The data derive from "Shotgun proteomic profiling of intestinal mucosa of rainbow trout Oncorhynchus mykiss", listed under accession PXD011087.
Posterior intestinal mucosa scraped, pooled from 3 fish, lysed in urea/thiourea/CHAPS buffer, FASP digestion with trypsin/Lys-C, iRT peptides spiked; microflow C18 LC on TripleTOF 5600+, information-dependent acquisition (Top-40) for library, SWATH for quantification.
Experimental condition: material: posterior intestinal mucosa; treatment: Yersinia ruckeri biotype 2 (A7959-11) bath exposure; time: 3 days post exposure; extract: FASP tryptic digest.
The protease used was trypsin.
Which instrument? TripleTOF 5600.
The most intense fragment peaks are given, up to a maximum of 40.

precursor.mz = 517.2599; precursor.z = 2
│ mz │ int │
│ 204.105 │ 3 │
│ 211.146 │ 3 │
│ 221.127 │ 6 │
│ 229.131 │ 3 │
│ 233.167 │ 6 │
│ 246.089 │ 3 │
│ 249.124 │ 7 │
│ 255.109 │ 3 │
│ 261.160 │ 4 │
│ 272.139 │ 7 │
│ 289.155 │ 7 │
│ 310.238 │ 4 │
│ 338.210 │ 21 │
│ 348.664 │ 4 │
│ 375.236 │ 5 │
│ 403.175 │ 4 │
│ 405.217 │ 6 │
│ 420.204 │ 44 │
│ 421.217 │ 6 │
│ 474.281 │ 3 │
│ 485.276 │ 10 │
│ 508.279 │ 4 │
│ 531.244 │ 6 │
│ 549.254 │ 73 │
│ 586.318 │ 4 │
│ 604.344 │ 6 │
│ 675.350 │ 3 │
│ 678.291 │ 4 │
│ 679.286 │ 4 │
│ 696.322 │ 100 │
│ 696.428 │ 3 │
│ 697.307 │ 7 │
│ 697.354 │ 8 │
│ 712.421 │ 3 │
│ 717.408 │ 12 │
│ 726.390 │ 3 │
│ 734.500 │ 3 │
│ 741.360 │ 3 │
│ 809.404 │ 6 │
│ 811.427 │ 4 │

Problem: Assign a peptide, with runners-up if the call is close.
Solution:
#1 [Gln->pyro-Glu]-QLIFEMNR: 0.99

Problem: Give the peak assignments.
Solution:
233.167 → internal-IF-CO
261.160 → internal-IF
272.139 → y2-NH3
338.210 → b3
348.664 → y5^2
403.175 → y3-NH3
420.204 → y3
485.276 → b4
531.244 → y4-H2O
549.254 → y4
678.291 → y5-H2O
679.286 → y5-NH3
696.322 → y5
809.404 → y6